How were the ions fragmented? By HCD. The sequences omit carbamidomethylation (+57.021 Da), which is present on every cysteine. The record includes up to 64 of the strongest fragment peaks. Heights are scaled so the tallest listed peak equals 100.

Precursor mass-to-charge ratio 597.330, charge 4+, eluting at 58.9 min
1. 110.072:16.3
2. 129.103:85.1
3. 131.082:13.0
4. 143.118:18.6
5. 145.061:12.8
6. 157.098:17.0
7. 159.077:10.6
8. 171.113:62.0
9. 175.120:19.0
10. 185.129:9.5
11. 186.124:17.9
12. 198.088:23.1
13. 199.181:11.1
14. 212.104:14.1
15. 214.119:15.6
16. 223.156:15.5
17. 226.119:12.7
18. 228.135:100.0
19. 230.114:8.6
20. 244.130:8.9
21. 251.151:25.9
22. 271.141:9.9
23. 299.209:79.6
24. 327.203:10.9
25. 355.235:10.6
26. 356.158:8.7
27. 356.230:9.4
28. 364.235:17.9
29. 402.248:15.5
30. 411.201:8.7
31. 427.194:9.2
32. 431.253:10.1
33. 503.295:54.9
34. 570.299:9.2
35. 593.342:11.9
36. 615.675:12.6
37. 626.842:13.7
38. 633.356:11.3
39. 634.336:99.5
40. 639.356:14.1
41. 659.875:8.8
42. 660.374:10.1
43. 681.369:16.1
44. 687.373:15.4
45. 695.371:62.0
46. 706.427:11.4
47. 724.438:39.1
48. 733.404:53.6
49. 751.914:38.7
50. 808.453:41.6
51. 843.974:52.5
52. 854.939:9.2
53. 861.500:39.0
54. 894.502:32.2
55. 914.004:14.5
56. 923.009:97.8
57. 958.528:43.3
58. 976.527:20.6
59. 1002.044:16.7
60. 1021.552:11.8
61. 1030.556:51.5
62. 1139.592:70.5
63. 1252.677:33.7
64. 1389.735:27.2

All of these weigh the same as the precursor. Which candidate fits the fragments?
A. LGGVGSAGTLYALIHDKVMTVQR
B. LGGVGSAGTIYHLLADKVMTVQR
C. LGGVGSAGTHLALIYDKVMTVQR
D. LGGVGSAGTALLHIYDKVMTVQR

D; LGGVGSAGTALLHIYDKVMTVQR. How many b and y ions does each candidate match? 21 for A, 21 for B, 26 for C and 28 for D.

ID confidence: 0.99
Marked peaks:
y1+ 175.120
y3+ 402.248
y4+ 503.295
y5+ 634.336
y6+ 733.404
y7+ 861.500
y7++ 431.253
y8+ 976.527
y9+ 1139.592
y9++ 570.299
y10+ 1252.677
y10++ 626.842
y11+ 1389.735
y11++ 695.371
y12++ 751.914
y13++ 808.453
y14++ 843.974
y15++ 894.502
y16++ 923.009
y16+++ 615.675
y17++ 958.528
y17+++ 639.356
y18++ 1002.044
y19++ 1030.556
y19+++ 687.373
b2+ 171.113
b3+ 228.135
b4+ 327.203
y16-H2O++ 914.004
y19-H2O++ 1021.552
a2+ 143.118
a4+ 299.209
internal-GV-CO 129.103
internal-SA-CO 131.082
internal-GS 145.061
internal-GV 157.098
internal-SA 159.077
internal-AL 185.129
internal-AGT-H2O 212.104
internal-GGV 214.119
internal-LH-CO 223.156
internal-AGT 230.114
internal-DK 244.130
internal-LH 251.151
internal-GGVG 271.141
internal-LLH 364.235
imm H 110.072